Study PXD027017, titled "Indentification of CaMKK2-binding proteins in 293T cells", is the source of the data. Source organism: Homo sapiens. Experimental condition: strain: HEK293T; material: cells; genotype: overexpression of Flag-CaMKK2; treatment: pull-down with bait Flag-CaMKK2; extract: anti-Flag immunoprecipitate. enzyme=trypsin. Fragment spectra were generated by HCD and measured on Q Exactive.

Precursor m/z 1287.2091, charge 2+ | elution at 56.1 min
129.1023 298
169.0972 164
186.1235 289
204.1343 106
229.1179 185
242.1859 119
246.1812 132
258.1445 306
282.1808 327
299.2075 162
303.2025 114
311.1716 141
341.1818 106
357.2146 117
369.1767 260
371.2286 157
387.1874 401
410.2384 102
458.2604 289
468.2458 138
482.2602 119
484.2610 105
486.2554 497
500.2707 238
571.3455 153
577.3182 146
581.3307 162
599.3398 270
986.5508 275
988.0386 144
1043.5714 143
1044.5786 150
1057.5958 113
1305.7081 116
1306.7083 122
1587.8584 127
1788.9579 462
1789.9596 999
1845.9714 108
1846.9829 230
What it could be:
1) VETGVLK(cm)PGMVVTFAPVNVTTEVK	40%
Observed mass: 2572.404 Da
Matched peaks:
* 129.1023 = y1-H2O
* 169.0972 = internal-AP
* 229.1179 = b2
* 246.1812 = y2
* 258.1445 = internal-TGV
* 311.1716 = internal-PVN
* 341.1818 = internal-K(cm)PG
* 357.2146 = y3-H2O
* 369.1767 = b4-H2O
* 371.2286 = internal-TGVL
* 387.1874 = b4
* 410.2384 = internal-PVNV
* 458.2604 = y4-H2O
* 468.2458 = b5-H2O
* 484.2610 = internal-PGMVV
* 486.2554 = b5
* 571.3455 = a6
* 577.3182 = y5
* 581.3307 = b6-H2O
* 599.3398 = b6
* 986.5508 = y9
* 988.0386 = y18^2
* 1044.5786 = y19^2
* 1057.5958 = y10
* 1305.7081 = y12
* 1306.7083 = y12 M+1
* 1587.8584 = b15
* 1788.9579 = y17